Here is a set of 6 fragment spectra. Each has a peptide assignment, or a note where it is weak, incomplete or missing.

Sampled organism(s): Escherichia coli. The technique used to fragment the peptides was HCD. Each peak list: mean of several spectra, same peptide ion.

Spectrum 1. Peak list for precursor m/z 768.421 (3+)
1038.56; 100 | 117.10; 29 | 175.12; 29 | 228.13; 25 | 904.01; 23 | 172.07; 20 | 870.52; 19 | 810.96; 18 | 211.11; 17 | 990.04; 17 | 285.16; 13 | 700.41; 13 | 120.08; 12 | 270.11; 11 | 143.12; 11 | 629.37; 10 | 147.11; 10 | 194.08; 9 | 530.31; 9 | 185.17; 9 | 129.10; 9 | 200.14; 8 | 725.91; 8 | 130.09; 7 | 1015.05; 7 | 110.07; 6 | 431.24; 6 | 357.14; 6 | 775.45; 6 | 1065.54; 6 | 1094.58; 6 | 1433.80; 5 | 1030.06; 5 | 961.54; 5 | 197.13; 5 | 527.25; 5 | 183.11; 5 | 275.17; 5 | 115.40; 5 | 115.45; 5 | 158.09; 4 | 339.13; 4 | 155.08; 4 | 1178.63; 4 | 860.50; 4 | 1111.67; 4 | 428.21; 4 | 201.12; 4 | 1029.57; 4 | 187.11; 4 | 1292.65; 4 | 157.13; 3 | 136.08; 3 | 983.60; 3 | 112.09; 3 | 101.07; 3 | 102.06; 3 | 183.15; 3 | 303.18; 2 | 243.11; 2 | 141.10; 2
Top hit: VQPGDSVAVFGLGAIGLAVVQGAR with a sodium ion in place of a proton (+21.982 Da) (unlocalised)
Estimated confidence: secure
Protein match: S-(hydroxymethyl)glutathione dehydrogenase (frmA, P25437)
Fragment matches: y22++ (1038.56), y1 (175.12), b2 (228.13), y9 (870.52), b2-NH3 (211.11), y21++ (990.04), int. VQG (285.16), y7 (700.41), imm. F (120.08), y6 (629.37), y5 (530.31), a2 (200.14), y4 (431.24), y22-NH3++ (1030.06), y20++ (961.54), y1-NH3 (158.09), int. PG (155.08), y12 (1111.67), y22-H2O++ (1029.57), int. SV (187.11), y10 (983.60), imm. R-NH3 (112.09), imm. Q (101.07), y3 (303.18)

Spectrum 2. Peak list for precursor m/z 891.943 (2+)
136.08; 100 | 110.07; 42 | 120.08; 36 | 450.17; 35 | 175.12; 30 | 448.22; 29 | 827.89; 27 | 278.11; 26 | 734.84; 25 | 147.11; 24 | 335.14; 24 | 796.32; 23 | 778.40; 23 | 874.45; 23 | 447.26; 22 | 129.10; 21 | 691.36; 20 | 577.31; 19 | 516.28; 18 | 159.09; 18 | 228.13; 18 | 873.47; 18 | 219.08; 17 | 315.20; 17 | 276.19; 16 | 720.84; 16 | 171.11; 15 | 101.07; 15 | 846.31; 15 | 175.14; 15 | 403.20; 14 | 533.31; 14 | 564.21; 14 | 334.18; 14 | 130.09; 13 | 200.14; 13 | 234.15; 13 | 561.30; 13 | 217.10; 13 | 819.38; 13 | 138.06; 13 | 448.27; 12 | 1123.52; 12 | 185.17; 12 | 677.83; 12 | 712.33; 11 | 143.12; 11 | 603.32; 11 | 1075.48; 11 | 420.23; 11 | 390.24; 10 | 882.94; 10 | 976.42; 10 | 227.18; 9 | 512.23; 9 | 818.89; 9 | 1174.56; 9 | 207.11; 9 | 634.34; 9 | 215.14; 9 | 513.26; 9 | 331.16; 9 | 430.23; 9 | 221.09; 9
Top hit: LGYNLVVLDSQNNPAK + a potassium ion in place of a proton (+37.956 Da) (site open)
Estimated confidence: probable
Protein match: Ribose import binding protein RbsB (rbsB, P02925)
Fragment matches: imm. Y (136.08), b4 (448.22), y1 (147.11), int. GYN (335.14), y1-H2O (129.10), y3 (315.20), b2 (171.11), imm. Q (101.07), a5 (533.31), b3 (334.18), y1-NH3 (130.09), y2-H2O (200.14), b5 (561.30), y10 (1123.52), a2 (143.12), a4 (420.23), parent-H2O++ (882.94)

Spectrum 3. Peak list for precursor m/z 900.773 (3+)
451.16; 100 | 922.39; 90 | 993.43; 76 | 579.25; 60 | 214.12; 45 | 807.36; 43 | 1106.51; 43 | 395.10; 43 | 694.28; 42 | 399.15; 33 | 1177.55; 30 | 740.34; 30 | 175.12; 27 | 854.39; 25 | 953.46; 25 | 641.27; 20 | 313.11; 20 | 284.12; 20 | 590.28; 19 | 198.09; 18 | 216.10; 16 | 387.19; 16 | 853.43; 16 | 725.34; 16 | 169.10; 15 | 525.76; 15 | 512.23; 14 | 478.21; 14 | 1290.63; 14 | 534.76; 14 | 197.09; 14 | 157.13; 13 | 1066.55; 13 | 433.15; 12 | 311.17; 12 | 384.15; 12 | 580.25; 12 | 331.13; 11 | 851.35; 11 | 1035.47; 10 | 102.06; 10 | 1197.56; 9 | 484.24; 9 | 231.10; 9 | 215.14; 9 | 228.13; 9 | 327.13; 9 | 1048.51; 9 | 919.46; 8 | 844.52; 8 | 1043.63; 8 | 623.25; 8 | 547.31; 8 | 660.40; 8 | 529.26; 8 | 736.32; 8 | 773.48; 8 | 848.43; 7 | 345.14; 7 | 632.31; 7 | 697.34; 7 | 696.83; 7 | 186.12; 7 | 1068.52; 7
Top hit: VNPADDIEVINTELALADLDTC(+71.04)ER
Estimated confidence: secure
Calculated monoisotopic mass: 2699.2960 Da
Explained intensity: 62%
Protein match: Ribosome-binding ATPase YchF (ychF, P0ABU2)
Fragment matches: y7 (922.39), y8 (993.43), y4 (579.25), b2 (214.12), y6 (807.36), y9 (1106.51), y5 (694.28), int. PADD (399.15), y10 (1177.55), y1 (175.12), b8 (854.39), b9 (953.46), int. PADDIE (641.27), int. PAD (284.12), int. NT-H2O (198.09), int. NT (216.10), b7 (725.34), int. PA (169.10), int. PADDI (512.23), y3 (478.21), y11 (1290.63), b2-NH3 (197.09), b10 (1066.55), b3 (311.17), y4 isotope (580.25), imm. E (102.06), y3-NH3++ (231.10), int. IN (228.13), int. NTE-H2O (327.13), int. NTE (345.14), a7 (697.34), a2 (186.12)

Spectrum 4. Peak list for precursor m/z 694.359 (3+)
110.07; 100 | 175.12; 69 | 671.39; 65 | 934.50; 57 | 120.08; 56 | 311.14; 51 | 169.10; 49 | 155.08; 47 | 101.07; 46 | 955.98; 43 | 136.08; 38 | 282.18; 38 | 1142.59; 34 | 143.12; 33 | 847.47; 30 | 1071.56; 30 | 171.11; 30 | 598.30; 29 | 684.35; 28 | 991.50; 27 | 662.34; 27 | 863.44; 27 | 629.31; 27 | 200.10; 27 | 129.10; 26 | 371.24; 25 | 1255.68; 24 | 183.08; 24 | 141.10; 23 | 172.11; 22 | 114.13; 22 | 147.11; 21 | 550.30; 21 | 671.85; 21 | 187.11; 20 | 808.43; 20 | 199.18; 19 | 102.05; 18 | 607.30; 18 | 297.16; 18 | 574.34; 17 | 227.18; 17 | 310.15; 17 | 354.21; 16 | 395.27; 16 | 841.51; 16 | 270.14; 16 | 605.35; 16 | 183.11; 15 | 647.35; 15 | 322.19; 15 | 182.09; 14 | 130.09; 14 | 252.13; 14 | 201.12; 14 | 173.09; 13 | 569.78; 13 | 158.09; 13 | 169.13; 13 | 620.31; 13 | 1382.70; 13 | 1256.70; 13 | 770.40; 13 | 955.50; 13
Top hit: VAGQSVIFEGTEGLPAQISR with a sodium ion in place of a proton (+21.982 Da); the site is not settled
Estimated confidence: probable
Protein match: NMN amidohydrolase-like protein YfaY (yfaY, P77808)
Fragment matches: y1 (175.12), y6 (671.39), imm. F (120.08), imm. Q (101.07), y18++ (955.98), int. LPA (282.18), a2 (143.12), y10 (1071.56), b2 (171.11), y19++ (991.50), y16++ (863.44), imm. E (102.05), int. PAQ (297.16), y5 (574.34), y8 (841.51), y1-NH3 (158.09), y14++ (770.40)

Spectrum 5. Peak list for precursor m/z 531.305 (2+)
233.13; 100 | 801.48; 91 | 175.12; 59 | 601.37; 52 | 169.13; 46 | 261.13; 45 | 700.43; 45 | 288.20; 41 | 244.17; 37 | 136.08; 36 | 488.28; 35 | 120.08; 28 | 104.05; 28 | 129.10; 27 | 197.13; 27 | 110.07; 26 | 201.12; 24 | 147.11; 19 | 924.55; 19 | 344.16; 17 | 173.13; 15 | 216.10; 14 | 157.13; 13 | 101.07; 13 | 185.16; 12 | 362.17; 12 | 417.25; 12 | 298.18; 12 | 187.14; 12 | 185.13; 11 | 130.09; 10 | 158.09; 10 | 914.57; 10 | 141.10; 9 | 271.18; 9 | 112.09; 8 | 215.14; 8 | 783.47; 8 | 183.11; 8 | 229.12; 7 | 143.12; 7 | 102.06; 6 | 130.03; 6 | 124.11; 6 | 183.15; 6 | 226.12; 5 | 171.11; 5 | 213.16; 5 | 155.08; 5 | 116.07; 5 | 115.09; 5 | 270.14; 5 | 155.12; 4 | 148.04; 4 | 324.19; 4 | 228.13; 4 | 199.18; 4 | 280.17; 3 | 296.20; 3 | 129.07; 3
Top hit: M(+15.99)ITVIAEIR
Estimated confidence: favoured
Close rivals: M(+15.99)LTVIAEIR (outside chance)
Fragment matches (top candidate): a2 (233.13), y7 (801.48), y1 (175.12), y5 (601.37), b2 (261.13), y6 (700.43), y2 (288.20), y4 (488.28), imm. M (104.05), b2-CH4SO (197.13), int. TV (201.12), b3-H2O (344.16), int. TV-CO (173.13), int. IA-CO (157.13), int. VI-CO (185.16), b3 (362.17), y3 (417.25), b3-CH4SO (298.18), int. IT-CO (187.14), int. IA (185.13), y1-NH3 (158.09), y8 (914.57), y2-NH3 (271.18), imm. R-NH3 (112.09), int. IT (215.14), y7-H2O (783.47), int. TV-H2O (183.11), imm. E (102.06), int. VI (213.16)

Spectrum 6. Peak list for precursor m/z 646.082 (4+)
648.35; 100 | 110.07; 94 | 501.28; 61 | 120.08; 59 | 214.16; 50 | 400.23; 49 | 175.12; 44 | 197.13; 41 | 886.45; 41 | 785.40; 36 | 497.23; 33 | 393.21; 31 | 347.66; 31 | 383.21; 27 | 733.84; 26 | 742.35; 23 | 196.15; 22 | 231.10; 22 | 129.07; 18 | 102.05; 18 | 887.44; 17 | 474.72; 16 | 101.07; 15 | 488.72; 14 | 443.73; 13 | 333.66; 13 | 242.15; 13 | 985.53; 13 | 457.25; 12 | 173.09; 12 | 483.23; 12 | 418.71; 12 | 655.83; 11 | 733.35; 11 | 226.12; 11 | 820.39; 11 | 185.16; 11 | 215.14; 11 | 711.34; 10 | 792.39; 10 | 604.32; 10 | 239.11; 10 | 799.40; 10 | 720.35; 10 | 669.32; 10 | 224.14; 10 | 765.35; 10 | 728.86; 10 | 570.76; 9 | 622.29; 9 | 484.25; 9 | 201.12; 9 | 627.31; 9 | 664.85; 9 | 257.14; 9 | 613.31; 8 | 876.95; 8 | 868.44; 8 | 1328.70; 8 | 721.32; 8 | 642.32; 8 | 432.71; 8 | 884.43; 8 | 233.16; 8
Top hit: QILTAEAVEFLTELVTHFTPQR plus a potassium ion in place of a proton (+37.956 Da), site not determined
Estimated confidence: probable
Protein match: Malate synthase A (aceB, P08997)
Fragment matches: y5 (648.35), imm. H (110.07), y4 (501.28), imm. F (120.08), a2 (214.16), y3 (400.23), y1 (175.12), int. LT-H2O (197.13), y7 (886.45), y6 (785.40), y6++ (393.21), y3-NH3 (383.21), int. TE (231.10), imm. E (102.05), y7 isotope (887.44), a1 (101.07), y7++ (443.73), b2 (242.15), y8 (985.53), int. TA (173.09), int. HFTP (483.23), int. PQ (226.12), int. LT (215.14), int. TH (239.11), b2-H2O (224.14), b7 (765.35), y4-NH3 (484.25), int. VT (201.12), y11++ (664.85), y7-H2O (868.44), y11 (1328.70)